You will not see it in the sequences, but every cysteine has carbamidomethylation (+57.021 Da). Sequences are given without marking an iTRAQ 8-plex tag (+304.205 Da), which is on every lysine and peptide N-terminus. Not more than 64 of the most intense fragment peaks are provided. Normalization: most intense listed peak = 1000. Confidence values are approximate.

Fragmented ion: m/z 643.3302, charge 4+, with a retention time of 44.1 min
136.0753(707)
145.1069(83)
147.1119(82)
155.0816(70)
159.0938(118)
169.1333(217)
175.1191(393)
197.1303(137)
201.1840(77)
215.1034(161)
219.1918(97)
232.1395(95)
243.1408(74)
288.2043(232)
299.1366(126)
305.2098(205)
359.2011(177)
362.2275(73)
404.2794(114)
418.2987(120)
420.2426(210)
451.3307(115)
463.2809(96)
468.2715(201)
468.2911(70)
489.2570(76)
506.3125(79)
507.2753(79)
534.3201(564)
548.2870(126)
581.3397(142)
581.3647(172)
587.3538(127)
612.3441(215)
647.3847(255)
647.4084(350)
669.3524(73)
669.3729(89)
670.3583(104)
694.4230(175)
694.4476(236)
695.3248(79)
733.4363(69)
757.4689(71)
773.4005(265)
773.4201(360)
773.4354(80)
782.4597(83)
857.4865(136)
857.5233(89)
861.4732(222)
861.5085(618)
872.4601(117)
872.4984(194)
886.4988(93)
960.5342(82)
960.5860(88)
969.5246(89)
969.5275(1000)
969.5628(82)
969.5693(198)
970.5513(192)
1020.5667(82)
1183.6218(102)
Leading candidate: YLLYYYSDSSTQLGPGVPSR [0.99]
Share of listed intensity explained: 23%
Bonds covered: 11 of 19
Matched peaks: {"136.08": "immonium Y", "175.12": "y1", "359.20": "y3", "468.27": "b1", "581.36": "b2", "612.34": "y6", "669.37": "y7", "694.45": "b3", "782.46": "y8", "857.52": "b4", "1020.57": "b5", "1183.62": "b6"}

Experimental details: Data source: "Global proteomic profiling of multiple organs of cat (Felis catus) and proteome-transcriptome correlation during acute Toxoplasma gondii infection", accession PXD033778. The sample material stems from Felis catus. Experimental condition: time: 7 days post-infection. The digest was prepared with trypsin. Spectra were acquired on TripleTOF 5600.